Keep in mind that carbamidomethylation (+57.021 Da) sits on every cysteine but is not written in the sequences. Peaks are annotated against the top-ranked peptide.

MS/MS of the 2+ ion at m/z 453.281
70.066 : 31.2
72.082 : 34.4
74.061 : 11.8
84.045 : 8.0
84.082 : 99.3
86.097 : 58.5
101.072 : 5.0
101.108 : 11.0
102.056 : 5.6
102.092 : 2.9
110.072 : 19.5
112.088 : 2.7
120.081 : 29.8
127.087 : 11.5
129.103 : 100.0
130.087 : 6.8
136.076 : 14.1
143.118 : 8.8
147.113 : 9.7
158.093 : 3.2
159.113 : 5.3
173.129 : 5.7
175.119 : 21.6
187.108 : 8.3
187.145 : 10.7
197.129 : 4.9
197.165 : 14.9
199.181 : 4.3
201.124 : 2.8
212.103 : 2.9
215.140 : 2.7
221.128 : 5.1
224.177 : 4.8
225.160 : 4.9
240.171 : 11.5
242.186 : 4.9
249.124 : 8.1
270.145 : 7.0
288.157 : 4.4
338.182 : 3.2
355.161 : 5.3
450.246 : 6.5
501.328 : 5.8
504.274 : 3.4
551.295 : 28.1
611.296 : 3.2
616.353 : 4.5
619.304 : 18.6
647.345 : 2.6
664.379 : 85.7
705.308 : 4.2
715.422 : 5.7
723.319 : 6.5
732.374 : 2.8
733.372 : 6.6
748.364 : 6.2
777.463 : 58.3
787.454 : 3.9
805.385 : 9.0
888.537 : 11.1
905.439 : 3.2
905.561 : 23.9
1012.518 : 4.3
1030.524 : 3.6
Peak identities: y1 (175.119) | y3 (450.246) | y4 (551.295) | y5 (664.379) | y6 (777.463) | b2 (242.186) | y1-NH3 (158.093) | b2-H2O (224.177) | b2-NH3 (225.160) | a1 (101.108) | precursor (905.561) | T immonium (74.061) | Q-NH3 immonium (84.045) | K-NH3 immonium (84.082) | L/I immonium (86.097) | Q immonium (101.072) | R-NH3 immonium (112.088) | F immonium (120.081)
Best hit: KLLTQFR
Match confidence: 0.99
PTMs: none | Chemical formula: C42H72N12O10 | Monoisotopic mass: 904.5494 Da | Intensity explained: 51% | Backbone bonds with an ion: 5 of 6 | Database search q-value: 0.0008 | Protein: Biosynthetic arginine decarboxylase (speA, A0A157G7L3) | Order not shown by the fragments: Q5-F6

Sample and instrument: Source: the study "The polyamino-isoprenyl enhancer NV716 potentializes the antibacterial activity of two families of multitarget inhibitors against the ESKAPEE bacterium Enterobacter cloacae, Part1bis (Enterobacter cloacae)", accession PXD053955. The sample was obtained from Enterobacter cloacae. The peptides come from proteins digested with trypsin. MS used: Q Exactive Plus. Where isotope peaks gave a fragment's charge, it was converted to its singly charged m/z.